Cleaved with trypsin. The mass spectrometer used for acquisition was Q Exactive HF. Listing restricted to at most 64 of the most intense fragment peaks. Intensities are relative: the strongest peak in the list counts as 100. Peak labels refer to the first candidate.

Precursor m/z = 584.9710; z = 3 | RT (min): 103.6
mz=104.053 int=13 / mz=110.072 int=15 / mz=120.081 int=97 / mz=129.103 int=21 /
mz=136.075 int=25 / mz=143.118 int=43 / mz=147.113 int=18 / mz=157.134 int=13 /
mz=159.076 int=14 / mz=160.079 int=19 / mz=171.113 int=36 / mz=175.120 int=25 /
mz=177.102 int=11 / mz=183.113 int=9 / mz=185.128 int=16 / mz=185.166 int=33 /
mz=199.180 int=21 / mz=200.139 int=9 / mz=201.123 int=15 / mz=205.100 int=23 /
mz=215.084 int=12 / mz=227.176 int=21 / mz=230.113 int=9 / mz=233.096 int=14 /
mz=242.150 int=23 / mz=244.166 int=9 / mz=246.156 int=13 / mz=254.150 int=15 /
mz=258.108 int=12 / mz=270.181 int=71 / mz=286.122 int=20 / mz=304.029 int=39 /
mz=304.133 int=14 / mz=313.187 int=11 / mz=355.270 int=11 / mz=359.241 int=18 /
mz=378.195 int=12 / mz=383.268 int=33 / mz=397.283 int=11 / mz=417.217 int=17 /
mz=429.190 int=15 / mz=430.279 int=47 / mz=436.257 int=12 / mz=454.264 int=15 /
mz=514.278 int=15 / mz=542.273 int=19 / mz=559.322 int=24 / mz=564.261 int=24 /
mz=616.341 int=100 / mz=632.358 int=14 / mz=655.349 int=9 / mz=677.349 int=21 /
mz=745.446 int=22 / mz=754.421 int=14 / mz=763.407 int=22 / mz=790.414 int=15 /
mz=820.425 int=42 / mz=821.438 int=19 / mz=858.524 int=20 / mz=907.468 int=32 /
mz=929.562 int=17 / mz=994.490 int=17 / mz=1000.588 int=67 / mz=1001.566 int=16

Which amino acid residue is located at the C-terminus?
R = arginine.

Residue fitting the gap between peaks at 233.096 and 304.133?
The difference is 71.037, which corresponds to alanine (A), residue mass 71.037.

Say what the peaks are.
y1 175.120 | y2 246.156 | y3 359.241 | y4 430.279 | y5 559.322 | y6 616.341 | y7 763.407 | y8 820.425 | y9 907.468 | y10 994.490 | b2 233.096 | b3 304.133 | b4 417.217 | b2-H2O 215.084 | b3-H2O 286.122 | a2 205.100 | internal TGA 230.113 | internal GEA 258.108 | imm. M 104.053 | imm. F 120.081

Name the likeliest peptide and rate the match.
MTALITGASSGFGEAIAR
Conf.: 99%
Another precursor seems to contribute: VLGYAHLPIILGESGSK (3+), giving y1 147.113 | b3 270.181 | y6 564.261 | y7 677.349 | b7 754.421